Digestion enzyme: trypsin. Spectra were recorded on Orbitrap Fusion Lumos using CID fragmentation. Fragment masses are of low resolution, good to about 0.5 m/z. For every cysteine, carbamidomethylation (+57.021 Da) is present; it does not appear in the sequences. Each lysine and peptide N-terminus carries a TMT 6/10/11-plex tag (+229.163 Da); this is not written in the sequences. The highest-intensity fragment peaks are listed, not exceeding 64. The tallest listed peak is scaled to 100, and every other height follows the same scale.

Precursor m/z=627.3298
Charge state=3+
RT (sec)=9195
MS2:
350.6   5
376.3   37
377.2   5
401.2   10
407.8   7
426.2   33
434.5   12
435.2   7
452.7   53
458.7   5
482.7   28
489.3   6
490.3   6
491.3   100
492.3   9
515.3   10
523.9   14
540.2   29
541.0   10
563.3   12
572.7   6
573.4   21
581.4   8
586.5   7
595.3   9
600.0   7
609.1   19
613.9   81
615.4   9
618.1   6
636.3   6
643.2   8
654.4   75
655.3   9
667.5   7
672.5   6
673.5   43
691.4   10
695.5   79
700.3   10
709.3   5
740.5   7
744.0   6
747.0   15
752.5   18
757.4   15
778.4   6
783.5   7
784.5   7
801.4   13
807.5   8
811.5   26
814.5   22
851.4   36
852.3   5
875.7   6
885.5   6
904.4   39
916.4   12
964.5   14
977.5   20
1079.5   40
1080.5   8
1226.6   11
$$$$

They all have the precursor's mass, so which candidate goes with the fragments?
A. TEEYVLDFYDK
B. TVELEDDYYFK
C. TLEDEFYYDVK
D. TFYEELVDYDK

A, that is, TEEYVLDFYDK. Count the b and y ions that match: 13 for A, 8 for B, 7 for C and 5 for D.

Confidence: 99%
Explained peaks: y_2 491.3; b_8++ 613.9; b_9++ 695.5; y_3 654.4; b_7 1079.5; y_1 376.3; b_5 851.4; b_5++ 426.2; b_7++ 540.2; b_6++ 482.7; b_4 752.5; b_6 964.5; y_4 801.4; y_5 916.4; b_8 1226.6; y_6++ 515.3; y_4++ 401.2; y_3 M+1 655.3; y_2 M+1 492.3; b_7 M+1 1080.5; y_3-H2O 636.3; b_10-H2O++ 744.0; y_5++ 458.7; b_5 M+1 852.3; y_1 M+1 377.2